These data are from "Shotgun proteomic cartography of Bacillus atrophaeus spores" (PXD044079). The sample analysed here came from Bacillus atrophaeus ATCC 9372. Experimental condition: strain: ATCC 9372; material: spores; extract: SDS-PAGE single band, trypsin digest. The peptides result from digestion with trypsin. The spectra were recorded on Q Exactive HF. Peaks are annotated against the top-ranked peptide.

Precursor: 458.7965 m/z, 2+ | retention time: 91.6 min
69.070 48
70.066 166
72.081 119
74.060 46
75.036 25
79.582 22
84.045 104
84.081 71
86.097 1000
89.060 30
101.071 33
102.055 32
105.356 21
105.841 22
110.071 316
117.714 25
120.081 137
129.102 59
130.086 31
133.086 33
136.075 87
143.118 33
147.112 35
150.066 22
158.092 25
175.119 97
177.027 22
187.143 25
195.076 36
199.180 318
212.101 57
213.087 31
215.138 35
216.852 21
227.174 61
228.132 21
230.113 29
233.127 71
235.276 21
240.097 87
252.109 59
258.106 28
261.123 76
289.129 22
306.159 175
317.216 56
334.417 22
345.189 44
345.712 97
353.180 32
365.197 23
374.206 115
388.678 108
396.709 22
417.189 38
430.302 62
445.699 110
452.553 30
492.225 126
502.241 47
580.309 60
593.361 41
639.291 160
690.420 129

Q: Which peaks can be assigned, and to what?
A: 70.066 (Imm-P), 84.081 (Imm-K-NH3), 86.097 (Imm-L/I), 129.102 (y1-H2O+), 130.086 (y1-NH3+), 136.075 (Imm-Y), 147.112 (y1+), 199.180 (a2+), 227.174 (b2+), 233.127 (internal PY-CO), 261.123 (internal PY), 317.216 (y3+), 345.712 (y6++), 374.206 (internal IPY), 430.302 (y4+), 593.361 (y5+), 690.420 (y6+)

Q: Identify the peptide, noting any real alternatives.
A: IIPYLLGK [99%]